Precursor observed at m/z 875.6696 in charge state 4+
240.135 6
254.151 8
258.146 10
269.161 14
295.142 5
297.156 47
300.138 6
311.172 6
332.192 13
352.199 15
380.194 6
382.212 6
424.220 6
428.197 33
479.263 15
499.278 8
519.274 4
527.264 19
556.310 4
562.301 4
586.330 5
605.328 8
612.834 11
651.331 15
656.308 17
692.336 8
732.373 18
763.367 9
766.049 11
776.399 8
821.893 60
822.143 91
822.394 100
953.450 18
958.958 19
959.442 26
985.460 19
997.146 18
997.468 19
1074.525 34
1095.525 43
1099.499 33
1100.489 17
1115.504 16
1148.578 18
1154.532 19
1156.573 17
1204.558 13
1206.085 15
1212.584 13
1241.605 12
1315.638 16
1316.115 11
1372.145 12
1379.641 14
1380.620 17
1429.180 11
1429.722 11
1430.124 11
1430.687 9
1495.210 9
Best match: SKPGAAMVEM(ox)ADGYAVDRAITHLNNNFMFGQK (0.85); or SKPGAAM(ox)VEMADGYAVDRAITHLNNNFMFGQK (0.05)
PTMs: oxidation on M10 | Elemental formula: C151H235N43O47S3 | Calculated mass: 3498.6483 Da | Bond coverage: 12 of 31 | Source protein: Heterogeneous nuclear ribonucleoprotein L (Hnrnpl, Q8R081) | Position in protein: 414-445 | Protein's organism: Mus musculus
Peak identities for the first candidate:
  822.394 y30^4+ 13C2
  822.143 y30^4+ 13C
  821.893 y30^4+
  297.156 PGAA internal
  1095.525 y30^3+
  428.197 PGAAM internal
  1099.499 y9
  527.264 PGAAMV internal
  985.460 y8
  1148.578 y20^2+
  1206.085 y21^2+
  479.263 y4
  352.199 b4-H2O
  1379.641 y24^2+
  1212.584 y10
  332.192 y3
  1241.605 y22^2+
  1372.145 b26^2+
  766.049 y20^3+
  1429.180 y25^2+
  258.146 y2-NH3
  763.367 b22^3+
  424.220 b5-NH3
  240.135 y4^2+

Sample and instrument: The origin of the sample is Mus musculus. Experimental condition: material: nuclear extract; extract: GFP-trap immunoprecipitate. For digestion, trypsin was used. Mass spectrometer Q Exactive HF-X, fragmentation HCD.